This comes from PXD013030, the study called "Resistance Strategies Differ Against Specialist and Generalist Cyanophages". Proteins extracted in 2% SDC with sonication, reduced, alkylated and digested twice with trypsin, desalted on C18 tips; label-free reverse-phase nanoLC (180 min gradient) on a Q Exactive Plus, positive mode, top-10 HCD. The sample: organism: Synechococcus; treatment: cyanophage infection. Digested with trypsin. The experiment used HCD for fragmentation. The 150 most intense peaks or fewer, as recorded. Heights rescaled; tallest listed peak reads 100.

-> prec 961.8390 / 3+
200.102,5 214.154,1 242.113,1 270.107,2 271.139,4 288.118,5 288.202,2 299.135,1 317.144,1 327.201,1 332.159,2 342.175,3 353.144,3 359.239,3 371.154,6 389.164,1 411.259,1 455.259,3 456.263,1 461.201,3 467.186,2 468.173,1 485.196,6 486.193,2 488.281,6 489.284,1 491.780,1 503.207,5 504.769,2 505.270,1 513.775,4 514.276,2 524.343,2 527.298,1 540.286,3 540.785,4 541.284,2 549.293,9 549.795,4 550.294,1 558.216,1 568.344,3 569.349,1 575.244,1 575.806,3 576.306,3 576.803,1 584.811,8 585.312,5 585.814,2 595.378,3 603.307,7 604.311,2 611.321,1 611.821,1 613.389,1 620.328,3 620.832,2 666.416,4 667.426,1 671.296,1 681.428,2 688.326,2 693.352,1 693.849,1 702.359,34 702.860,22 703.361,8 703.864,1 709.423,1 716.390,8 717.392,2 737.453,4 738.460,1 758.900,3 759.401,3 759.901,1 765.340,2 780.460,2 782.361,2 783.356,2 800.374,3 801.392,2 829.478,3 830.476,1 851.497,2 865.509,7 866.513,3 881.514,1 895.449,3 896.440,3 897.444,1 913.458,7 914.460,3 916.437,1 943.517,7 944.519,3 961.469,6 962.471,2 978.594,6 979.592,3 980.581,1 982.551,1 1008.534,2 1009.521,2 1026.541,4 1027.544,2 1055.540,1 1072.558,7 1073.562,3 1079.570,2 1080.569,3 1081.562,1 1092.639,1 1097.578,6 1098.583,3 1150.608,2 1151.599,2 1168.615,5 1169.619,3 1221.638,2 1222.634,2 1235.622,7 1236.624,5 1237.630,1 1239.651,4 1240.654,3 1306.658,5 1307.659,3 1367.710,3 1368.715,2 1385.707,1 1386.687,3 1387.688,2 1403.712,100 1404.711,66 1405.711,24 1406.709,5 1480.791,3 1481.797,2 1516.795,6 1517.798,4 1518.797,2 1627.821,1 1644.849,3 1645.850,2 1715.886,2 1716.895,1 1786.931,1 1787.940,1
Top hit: DATTNPSLILAAAQIPAYQS[+27.9949]LIDEALR
Estimated confidence: 90%
Competing matches: none
Formula: C127H207N33O43
Theoretical neutral mass: 2882.5026 Da
Mass error: -2.6 ppm
Intensity explained: 76%
Bond coverage: 20 of 26
Precursor neutral mass: 2882.495 Da
Order not fixed by the main ion series: D1-T3, P6-L8, Q19-S20, L26-R27
Ion assignments: 288.202 y2+, 359.239 y3+, 488.281 y4+, 603.307 y5+, 716.390 y6+, 829.478 y7+, 1072.558 y9+, 1235.622 y10+, 1306.658 y11+, 1403.712 y12+, 702.359 y12++, 1516.795 y13+, 758.900 y13++, 1644.849 y14+, 1715.886 y15+, 1786.931 y16+, 288.118 b3+, 389.164 b4+, 503.207 b5+, 800.374 b8+, 913.458 b9+, 1026.541 b10+, 1097.578 b11+, 1168.615 b12+, 1239.651 b13+, 1367.710 b14+, 1480.791 b15+, 1055.540 y9-NH3+, 1385.707 y12-H2O+, 1386.687 y12-NH3+, 693.352 y12-H2O++, 693.849 y12-NH3++, 1627.821 y14-NH3+, 270.107 b3-H2O+, 371.154 b4-H2O+, 485.196 b5-H2O+, 782.361 b8-H2O+, 895.449 b9-H2O+, 896.440 b9-NH3+, 1008.534 b10-H2O+, 1009.521 b10-NH3+, 1079.570 b11-H2O+, 1150.608 b12-H2O+, 1221.638 b13-H2O+, 200.102 int. AQ, 271.139 int. AAQ, 299.135 int. NPS, 317.144 int. TTN, 327.201 int. LAAA, 332.159 int. PAY, 342.175 int. AAAQ, 411.259 int. PSLI, 524.343 int. PSLIL, 575.244 int. PAYQS[+27.9949], 595.378 int. PSLILA, 688.326 int. PAYQS[+27.9949]L, 489.284 y4+ 13C, 604.311 y5+ 13C, 702.860 y12++ 13C, 703.361 y12++ 13C2, 703.864 y12++ 13C3, 717.392 y6+ 13C, 759.401 y13++ 13C, 759.901 y13++ 13C2, 830.476 y7+ 13C, 897.444 b9-NH3+ 13C, 914.460 b9+ 13C, 1027.544 b10+ 13C, 1073.562 y9+ 13C, 1080.569 b11-H2O+ 13C, 1098.583 b11+ 13C, 1169.619 b12+ 13C, 1222.634 b13-H2O+ 13C, 1236.624 y10+ 13C, 1237.630 y10+ 13C2, 1240.654 b13+ 13C, 1307.659 y11+ 13C, 1368.715 b14+ 13C, 1387.688 y12-NH3+ 13C, 1404.711 y12+ 13C, 1405.711 y12+ 13C2, 1406.709 y12+ 13C3, 1481.797 b15+ 13C, 1517.798 y13+ 13C, 1518.797 y13+ 13C2, 1645.850 y14+ 13C, 1716.895 y15+ 13C, 1787.940 y16+ 13C